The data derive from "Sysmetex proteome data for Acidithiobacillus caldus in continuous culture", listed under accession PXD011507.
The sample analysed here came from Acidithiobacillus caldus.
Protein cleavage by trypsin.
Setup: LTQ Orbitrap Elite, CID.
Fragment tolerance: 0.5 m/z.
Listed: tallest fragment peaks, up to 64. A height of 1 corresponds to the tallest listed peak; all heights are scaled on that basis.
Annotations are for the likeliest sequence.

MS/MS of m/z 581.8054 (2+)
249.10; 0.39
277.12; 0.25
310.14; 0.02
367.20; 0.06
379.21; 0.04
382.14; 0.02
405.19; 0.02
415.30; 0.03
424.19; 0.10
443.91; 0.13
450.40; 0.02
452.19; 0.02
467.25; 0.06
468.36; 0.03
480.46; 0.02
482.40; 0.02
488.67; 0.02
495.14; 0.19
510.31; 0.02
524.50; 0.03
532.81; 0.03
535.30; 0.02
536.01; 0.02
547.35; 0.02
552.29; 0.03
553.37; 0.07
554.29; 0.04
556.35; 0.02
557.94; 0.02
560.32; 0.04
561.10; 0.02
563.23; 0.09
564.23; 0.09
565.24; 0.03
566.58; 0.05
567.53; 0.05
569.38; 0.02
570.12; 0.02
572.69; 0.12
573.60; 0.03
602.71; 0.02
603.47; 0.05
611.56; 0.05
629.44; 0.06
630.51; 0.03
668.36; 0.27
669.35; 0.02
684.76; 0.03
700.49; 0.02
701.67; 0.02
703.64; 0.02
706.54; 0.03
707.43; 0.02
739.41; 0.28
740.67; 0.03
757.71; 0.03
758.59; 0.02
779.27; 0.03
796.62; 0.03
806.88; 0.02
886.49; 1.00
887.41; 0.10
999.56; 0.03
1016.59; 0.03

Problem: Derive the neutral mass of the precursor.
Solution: First m/z − 1.00728, then × 2: 1161.596 Da.

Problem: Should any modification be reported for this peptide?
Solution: No.

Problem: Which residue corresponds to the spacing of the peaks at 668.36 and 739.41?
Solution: The spacing comes out at 71.05. That corresponds to alanine (A), residue mass 71.04.

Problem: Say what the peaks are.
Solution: 310.14: y2 +YK, 367.20: y3 +G, 668.36: y6 +GML, 739.41: y7 +A, 886.49: y8 +F, 443.91: y8^2, 999.56: y9 +L, 277.12: b2 +YL, 424.19: b3 +F, 495.14: b4 +A, 552.29: b5 +G, 1016.59: b9, 249.10: a2, 467.25: a4, 572.69: prec-H2O^2, 669.35: y6 13C, 887.41: y8 13C

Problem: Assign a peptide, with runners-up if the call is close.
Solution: YLFAGMLGYK (prob. 0.99)

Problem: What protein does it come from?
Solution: Porin (BAE27_08655, A0A1E7YM41), residues 227 to 236; it is shared, with other genes numbering 1.